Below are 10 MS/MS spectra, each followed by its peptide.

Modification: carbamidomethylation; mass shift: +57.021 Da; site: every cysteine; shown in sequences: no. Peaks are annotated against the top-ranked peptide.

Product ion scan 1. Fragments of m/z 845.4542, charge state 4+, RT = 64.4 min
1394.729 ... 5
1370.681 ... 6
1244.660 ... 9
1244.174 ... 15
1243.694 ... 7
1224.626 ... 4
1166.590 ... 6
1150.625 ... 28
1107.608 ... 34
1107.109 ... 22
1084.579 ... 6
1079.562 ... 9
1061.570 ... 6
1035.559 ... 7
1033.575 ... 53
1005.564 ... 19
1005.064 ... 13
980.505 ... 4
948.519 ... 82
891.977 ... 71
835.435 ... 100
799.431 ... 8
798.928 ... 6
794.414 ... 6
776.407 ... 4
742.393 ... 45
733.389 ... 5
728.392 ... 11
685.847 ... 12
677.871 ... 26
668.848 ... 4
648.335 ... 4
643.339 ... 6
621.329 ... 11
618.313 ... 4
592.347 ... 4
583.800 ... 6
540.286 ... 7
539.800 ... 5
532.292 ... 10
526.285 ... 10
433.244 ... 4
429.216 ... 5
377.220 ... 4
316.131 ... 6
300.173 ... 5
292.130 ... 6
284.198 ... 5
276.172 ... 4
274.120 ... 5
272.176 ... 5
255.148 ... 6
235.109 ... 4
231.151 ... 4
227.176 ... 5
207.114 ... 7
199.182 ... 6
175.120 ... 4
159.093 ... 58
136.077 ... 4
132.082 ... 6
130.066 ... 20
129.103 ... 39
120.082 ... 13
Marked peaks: 835.435: y13 2+, 948.519: b16 2+, 891.977: y14 2+, 159.093: imm W, 1033.575: y17 2+, 742.393: b13 2+, 1107.608: y18 2+ M+1, 1150.625: y19 2+, 677.871: y11 2+, 1107.109: y18 2+, 1005.564: y16 2+ M+1, 120.082: imm F, 1005.064: y16 2+, 685.847: b12 2+, 621.329: y10 2+, 532.292: y4, 1079.562: b9, 799.431: b14 2+ M+1, 207.114: internal FS-CO, 540.286: b9 2+, 1370.681: b12, 794.414: b7, 255.148: y2-NH3, 1061.570: y9-NH3, 316.131: internal WE, 798.928: b14 2+, 583.800: b10 2+, 199.182: internal IL-CO, 292.130: internal SFG, 1166.590: b10, 272.176: y2, 733.389: b13-H2O 2+, 539.800: y9 2+, 227.176: internal IL, 274.120: internal WS, 284.198: internal GIL, 429.216: internal LWE, 300.173: internal LW, 175.120: y1, 776.407: b7-H2O, 1224.626: y10-NH3, 235.109: internal FS, 136.077: imm Y, 648.335: b11-H2O 2+, 276.172: b2, 592.347: b5
Peptide matches:
1) KFSTKSDVWSFGILLWEIYSFGRVPYPR (0.99)
Protein: Tyrosine-protein kinase CSK (CSK, P41240) | Residues: 362-389 | Precursor neutral mass: 3377.788 Da

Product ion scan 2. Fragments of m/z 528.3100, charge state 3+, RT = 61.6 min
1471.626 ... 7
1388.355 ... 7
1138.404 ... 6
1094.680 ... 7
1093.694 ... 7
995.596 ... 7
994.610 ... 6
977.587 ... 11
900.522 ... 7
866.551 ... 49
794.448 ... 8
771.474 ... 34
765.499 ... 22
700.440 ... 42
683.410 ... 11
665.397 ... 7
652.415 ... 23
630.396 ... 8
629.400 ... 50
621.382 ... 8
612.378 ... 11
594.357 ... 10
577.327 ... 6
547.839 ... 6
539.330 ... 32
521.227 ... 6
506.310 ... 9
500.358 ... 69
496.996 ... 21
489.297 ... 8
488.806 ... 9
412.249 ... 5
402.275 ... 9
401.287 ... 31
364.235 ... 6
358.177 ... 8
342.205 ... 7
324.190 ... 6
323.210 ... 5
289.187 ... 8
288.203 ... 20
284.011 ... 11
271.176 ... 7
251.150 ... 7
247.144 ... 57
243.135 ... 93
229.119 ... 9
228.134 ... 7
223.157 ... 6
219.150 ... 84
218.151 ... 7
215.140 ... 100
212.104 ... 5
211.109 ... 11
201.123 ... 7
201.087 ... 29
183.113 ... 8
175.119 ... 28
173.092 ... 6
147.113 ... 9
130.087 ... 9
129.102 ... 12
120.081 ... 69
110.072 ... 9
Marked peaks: 215.140: a2, 243.135: b2, 219.150: internal VF-CO, 120.081: imm F, 247.144: internal VF, 866.551: y8, 539.330: y5, 652.415: y6, 765.499: y7, 129.102: y1-H2O, 211.109: internal EV-H2O, 977.587: y9-H2O, 229.119: internal EV, 147.113: y1, 402.275: y4, 110.072: imm H, 130.087: y1-NH3, 489.297: y9-H2O 2+, 289.187: y3, 201.123: y2-NH3, 251.150: internal LH, 342.205: b3, 995.596: y9, 218.151: y2, 271.176: y3-H2O, 364.235: internal LLH, 547.839: y10 2+, 324.190: b3-H2O, 223.157: internal LH-CO
Peptide matches:
1) IEVFVQ(deam)TLLHLAAK (0.85)
Protein: Nuclear cap-binding protein subunit 1 (NCBP1, Q09161) | Residues: 544-557 | Precursor neutral mass: 1581.908 Da
Another precursor seems to contribute: QVLLSAAEAAEVILR (3+), giving 175.119: y1, 228.134: b2, 288.203: y2, 401.287: y3, 500.358: y4, 612.378: b6, 629.400: y5, 683.410: b7, 700.440: y6, 771.474: y7, 900.522: y8

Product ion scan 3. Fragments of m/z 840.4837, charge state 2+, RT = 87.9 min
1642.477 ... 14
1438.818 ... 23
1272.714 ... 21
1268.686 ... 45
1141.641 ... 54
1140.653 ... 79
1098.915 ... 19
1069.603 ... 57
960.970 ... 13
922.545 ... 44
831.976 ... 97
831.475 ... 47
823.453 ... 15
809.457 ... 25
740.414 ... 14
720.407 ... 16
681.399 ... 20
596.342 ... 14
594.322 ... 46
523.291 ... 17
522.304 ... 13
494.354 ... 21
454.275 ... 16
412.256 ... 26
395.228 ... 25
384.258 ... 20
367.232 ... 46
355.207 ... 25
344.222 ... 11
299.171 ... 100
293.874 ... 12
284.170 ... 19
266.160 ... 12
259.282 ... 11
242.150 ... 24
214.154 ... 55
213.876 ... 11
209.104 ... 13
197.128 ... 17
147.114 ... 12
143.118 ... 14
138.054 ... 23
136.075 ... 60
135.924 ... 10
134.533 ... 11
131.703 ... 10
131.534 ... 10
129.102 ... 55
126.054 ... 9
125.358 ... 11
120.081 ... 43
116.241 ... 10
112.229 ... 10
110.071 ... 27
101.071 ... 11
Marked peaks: 299.171: b3, 831.976: precursor-NH3 2+, 1140.653: y10, 1069.603: y9, 214.154: a2, 129.102: y1-H2O, 831.475: precursor-H2O 2+, 594.322: b6-NH3, 1268.686: y11, 922.545: y8, 120.081: imm F, 110.071: imm H, 412.256: b4, 395.228: b4-NH3, 355.207: y3, 809.457: y7, 242.150: b2, 1438.818: y13, 384.258: a4, 681.399: y6, 284.170: y2, 523.291: b5-NH3, 454.275: y4, 740.414: b7-H2O, 209.104: internal AH, 522.304: b5-H2O, 147.114: y1, 266.160: y2-H2O, 101.071: a1
Peptide matches:
1) QLGLQAFLQNLVAHK (0.99)
Protein: Sorting nexin-16 (SNX16, P57768) | Residues: 185-199 | Precursor neutral mass: 1678.953 Da

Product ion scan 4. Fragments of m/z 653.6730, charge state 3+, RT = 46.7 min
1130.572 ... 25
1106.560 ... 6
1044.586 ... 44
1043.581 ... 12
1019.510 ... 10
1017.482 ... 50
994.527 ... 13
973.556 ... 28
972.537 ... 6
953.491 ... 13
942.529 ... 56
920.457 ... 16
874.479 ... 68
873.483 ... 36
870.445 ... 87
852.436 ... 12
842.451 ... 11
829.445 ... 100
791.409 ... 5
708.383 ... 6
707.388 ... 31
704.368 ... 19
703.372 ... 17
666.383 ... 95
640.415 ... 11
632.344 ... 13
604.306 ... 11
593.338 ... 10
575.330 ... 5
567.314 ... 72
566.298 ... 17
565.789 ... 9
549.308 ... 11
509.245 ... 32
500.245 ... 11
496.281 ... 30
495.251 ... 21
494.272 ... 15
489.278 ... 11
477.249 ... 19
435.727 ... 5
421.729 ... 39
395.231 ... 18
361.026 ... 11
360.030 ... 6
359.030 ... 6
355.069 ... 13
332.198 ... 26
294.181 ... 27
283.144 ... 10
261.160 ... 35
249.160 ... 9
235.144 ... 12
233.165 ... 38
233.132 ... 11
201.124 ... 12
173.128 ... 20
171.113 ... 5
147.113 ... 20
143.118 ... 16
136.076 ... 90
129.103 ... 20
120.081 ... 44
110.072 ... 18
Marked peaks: 829.445: y7, 666.383: y6, 136.076: imm Y, 870.445: b9, 567.314: y5, 942.529: y8, 1017.482: b10, 120.081: imm F, 509.245: b10 2+, 707.388: b8, 496.281: y4, 294.181: y2, 1130.572: b11, 173.128: internal TV-CO, 129.103: a2, 147.113: y1, 395.231: y3, 110.072: imm H, 143.118: internal VA-CO, 494.272: b5, 632.344: precursor-CH4SO 3+, 953.491: b10-CH4SO, 852.436: y15 2+, 201.124: internal TV, 500.245: b10-H2O 2+, 842.451: a9, 549.308: y5-H2O, 593.338: b6, 565.789: b11 2+, 575.330: b6-H2O, 435.727: b9 2+, 171.113: internal VA
Peptide matches:
1) GVVHTVGGYM(ox)LYVATTFK (0.99)
Protein: Acetyl-coenzyme A synthetase, cytoplasmic (ACSS2, Q9NR19) | Residues: 325-342 | Precursor neutral mass: 1957.997 Da

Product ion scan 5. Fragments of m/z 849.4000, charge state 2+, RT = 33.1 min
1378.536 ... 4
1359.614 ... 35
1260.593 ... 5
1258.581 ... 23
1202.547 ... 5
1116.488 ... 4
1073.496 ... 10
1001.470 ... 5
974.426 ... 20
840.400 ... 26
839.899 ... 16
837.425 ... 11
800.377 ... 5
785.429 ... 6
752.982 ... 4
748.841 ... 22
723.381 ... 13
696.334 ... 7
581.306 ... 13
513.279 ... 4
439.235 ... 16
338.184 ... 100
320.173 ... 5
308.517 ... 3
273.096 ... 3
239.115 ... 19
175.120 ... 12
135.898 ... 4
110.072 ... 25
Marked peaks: 338.184: b3, 1359.614: b12, 840.400: precursor-NH3 2+, 110.072: imm H, 1258.581: y10, 748.841: y12 2+, 974.426: y7, 239.115: internal TH, 439.235: b4, 839.899: precursor-H2O 2+, 581.306: y4, 723.381: b7, 175.120: y1, 1073.496: y8, 696.334: y5, 1001.470: b9, 320.173: b3-H2O, 1116.488: b10
Peptide matches:
1) VTHTGQVYDDKDYR via the M+1 peak (0.90)
Protein: NADH dehydrogenase [ubiquinone] iron-sulfur protein 6, mitochondrial (NDUFS6, O75380) | Residues: 39-52 | Precursor neutral mass: 1696.785 Da (M+1 peak)

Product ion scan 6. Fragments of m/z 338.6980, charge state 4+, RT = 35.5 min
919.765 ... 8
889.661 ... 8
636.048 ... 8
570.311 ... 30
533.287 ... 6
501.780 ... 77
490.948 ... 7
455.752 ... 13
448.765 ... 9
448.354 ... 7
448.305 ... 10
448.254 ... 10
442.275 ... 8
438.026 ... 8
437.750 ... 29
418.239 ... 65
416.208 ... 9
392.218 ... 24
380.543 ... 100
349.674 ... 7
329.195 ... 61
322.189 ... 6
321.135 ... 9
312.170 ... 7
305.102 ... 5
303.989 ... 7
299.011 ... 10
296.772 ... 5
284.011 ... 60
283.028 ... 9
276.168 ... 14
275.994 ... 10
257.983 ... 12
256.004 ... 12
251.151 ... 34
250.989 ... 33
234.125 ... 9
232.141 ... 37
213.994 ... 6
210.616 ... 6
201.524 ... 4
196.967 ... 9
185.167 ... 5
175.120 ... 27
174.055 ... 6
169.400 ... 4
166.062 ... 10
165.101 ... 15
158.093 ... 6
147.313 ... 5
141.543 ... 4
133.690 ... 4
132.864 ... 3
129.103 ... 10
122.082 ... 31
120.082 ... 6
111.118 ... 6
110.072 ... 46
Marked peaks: 380.543: y9 3+, 501.780: y8 2+, 418.239: y10 3+, 329.195: y3, 110.072: imm H, 232.141: y2, 251.151: internal LH, 570.311: y9 2+, 437.750: y7 2+, 175.120: y1, 165.101: y3 2+, 455.752: b7 2+, 442.275: y4, 312.170: y3-NH3, 120.082: imm F, 158.093: y1-NH3, 185.167: a2
Peptide matches:
1) VLHQFRELPGR (0.99)
Protein: NADH dehydrogenase [ubiquinone] 1 alpha subcomplex subunit 10, mitochondrial (NDUFA10, O95299) | Residues: 327-337 | Precursor neutral mass: 1350.763 Da

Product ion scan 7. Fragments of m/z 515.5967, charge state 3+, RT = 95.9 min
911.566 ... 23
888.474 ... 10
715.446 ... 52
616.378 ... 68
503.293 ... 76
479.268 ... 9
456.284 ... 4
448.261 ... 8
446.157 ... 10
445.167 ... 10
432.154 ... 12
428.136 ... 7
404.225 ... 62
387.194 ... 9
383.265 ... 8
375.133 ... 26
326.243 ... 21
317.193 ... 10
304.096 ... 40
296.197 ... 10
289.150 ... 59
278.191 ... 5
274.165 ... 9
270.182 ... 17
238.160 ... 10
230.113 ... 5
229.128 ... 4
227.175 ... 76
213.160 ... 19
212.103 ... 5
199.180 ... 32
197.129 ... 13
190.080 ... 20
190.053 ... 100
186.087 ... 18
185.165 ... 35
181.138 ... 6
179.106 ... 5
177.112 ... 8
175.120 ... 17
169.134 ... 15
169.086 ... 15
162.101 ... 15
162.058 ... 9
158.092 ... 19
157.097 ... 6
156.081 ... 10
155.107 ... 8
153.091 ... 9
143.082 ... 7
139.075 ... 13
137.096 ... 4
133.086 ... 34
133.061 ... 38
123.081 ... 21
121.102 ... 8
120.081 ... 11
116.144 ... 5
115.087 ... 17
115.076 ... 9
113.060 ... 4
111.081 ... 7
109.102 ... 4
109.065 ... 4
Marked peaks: 190.053: b1, 503.293: y5, 616.378: y6, 404.225: y4, 715.446: y7, 304.096: b2, 185.165: internal VI-CO, 375.133: b3, 911.566: y9, 213.160: internal VI, 158.092: y1-NH3, 186.087: internal NA, 175.120: y1, 115.087: internal AA-CO, 169.134: internal PV-CO, 197.129: internal PV, 432.154: b4, 317.193: y3, 296.197: internal PVV, 387.194: y4-NH3, 162.058: a1, 143.082: internal AA, 212.103: internal SAA-H2O, 230.113: internal SAA, 456.284: y9 2+, 229.128: y2-NH3
Peptide matches:
1) (ac)-M(ox)NAGSDPVVIVSAAR (0.99)
Protein: Acetyl-CoA acetyltransferase, cytosolic (ACAT2, Q9BWD1) | Residues: 1-15 | Precursor neutral mass: 1543.768 Da

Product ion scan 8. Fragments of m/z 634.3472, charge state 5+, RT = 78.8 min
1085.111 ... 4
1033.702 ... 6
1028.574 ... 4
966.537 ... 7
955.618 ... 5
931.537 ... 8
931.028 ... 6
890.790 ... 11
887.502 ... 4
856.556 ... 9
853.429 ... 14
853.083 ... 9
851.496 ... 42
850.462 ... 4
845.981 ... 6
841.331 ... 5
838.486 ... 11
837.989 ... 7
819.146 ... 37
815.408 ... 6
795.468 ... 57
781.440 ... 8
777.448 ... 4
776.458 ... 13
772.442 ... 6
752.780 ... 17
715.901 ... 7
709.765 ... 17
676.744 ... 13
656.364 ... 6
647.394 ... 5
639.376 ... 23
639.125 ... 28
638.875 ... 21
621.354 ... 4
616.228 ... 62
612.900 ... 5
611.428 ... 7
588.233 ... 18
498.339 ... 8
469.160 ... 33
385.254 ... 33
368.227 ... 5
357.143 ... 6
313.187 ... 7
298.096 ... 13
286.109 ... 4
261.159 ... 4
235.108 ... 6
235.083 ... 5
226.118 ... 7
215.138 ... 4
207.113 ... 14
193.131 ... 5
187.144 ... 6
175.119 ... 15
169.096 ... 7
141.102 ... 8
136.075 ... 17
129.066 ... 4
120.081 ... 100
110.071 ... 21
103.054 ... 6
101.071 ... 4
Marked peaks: 120.081: imm F, 616.228: b5, 795.468: y21 3+, 851.496: y23 3+, 819.146: y22 3+, 469.160: b4, 385.254: y3, 110.071: imm H, 588.233: a5, 752.780: y19 3+, 709.765: y18 3+, 175.119: y1, 776.458: y20 3+, 298.096: b2, 676.744: y17 3+, 890.790: b24 3+, 498.339: y4, 141.102: internal PA-CO, 611.428: y5, 169.096: internal PA, 226.118: internal PAG, 357.143: b6 2+, 815.408: b22 3+, 1033.702: y9, 193.131: y3 2+, 841.331: b8, 235.083: b4 2+, 368.227: y3-NH3, 101.071: internal AG-CO, 129.066: internal AG
Peptide matches:
1) HCNGFPAGAEVTNRPSPWRPLVLLIPLR (0.99)
Protein: Cysteine protease ATG4B (ATG4B, Q9Y4P1) | Residues: 202-229 | Precursor neutral mass: 3166.700 Da

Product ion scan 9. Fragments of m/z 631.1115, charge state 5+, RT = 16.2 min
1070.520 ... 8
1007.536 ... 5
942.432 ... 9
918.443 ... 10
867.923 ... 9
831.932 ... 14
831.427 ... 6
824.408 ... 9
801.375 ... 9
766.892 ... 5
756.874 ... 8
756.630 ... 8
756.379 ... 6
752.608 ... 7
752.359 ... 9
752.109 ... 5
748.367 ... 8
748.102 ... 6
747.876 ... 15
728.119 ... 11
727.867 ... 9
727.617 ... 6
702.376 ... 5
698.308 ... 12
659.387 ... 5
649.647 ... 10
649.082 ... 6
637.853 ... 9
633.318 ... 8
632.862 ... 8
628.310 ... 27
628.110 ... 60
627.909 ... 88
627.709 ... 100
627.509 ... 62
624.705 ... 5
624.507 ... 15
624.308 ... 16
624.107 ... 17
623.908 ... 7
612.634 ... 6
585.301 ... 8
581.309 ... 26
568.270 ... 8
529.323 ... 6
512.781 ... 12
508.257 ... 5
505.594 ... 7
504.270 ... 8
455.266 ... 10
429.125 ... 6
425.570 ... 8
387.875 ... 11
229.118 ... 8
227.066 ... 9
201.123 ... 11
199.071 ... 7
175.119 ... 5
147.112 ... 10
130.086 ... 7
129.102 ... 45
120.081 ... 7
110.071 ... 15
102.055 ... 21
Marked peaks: 627.709: precursor-NH3 5+, 627.909: precursor-NH3 5+ M+1, 627.509: precursor-H2O 5+, 628.110: precursor-NH3 5+ M+2, 129.102: y1-H2O, 628.310: precursor-NH3 5+ M+3, 581.309: y9 2+, 102.055: a1, 110.071: imm H, 512.781: y8 2+, 698.308: b6-H2O, 387.875: y9 3+, 201.123: internal SI, 147.112: y1, 455.266: y7 2+, 918.443: y15 2+, 942.432: b8-H2O, 637.853: y10 2+, 824.408: y13 2+, 801.375: b14-H2O 2+, 867.923: y14 2+, 227.066: b2-H2O, 229.118: internal VE, 1070.520: b9-H2O, 425.570: y10 3+, 504.270: y8-NH3 2+, 585.301: b10-H2O 2+, 130.086: y1-NH3, 120.081: imm F, 612.634: y15 3+, 429.125: b4-H2O, 529.323: internal RPFK, 702.376: y11 2+, 659.387: y5, 766.892: y12 2+
Peptide matches:
1) EDDSIRPFKVETSDEEIHDLHQRIDK (0.90)
Protein: Epoxide hydrolase 1 (EPHX1, P07099) | Residues: 44-69 | Precursor neutral mass: 3150.521 Da

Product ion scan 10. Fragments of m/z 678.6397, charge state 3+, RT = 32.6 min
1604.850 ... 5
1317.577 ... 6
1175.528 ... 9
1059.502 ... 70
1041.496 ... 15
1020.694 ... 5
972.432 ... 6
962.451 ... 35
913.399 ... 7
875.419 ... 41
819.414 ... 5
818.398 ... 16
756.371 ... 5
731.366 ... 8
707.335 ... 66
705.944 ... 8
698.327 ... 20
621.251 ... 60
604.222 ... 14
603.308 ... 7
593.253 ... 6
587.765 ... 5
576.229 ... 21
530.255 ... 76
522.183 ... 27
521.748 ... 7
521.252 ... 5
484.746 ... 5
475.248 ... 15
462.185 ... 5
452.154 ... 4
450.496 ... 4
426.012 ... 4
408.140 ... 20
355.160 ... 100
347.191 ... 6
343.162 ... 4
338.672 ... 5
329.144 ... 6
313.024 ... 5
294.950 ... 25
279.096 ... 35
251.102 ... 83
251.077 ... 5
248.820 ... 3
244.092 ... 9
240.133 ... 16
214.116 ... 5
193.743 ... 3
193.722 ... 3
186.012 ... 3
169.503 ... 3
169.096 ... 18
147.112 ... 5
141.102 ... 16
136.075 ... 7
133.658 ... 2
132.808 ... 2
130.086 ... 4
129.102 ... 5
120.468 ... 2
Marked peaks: 355.160: internal PAAD, 251.102: a2, 530.255: y10 2+, 1059.502: y10, 707.335: y14 2+, 621.251: b5, 875.419: y8, 962.451: y9, 279.096: b2, 522.183: b4, 408.140: b3, 698.327: y14-H2O 2+, 169.096: internal PA, 240.133: internal PAA, 818.398: y7, 141.102: internal PA-CO, 1041.496: y10-H2O, 475.248: y4, 604.222: b5-NH3, 244.092: internal EN, 731.366: y6, 603.308: y5, 136.075: imm Y, 593.253: a5, 329.144: internal QAE, 347.191: y3, 587.765: y11 2+, 521.252: y10-H2O 2+, 147.112: y1, 214.116: internal NV, 129.102: y1-H2O, 343.162: internal ENV, 130.086: y1-NH3
Peptide matches:
1) DYENVPAADPSGSQQQAEK (0.99)
Protein: Lymphocyte transmembrane adapter 1 (LAX1, Q8IWV1) | Residues: 293-311 | Precursor neutral mass: 2032.897 Da

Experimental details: The sample comes from Homo sapiens. Proteolytic enzyme: trypsin. These are HCD spectra.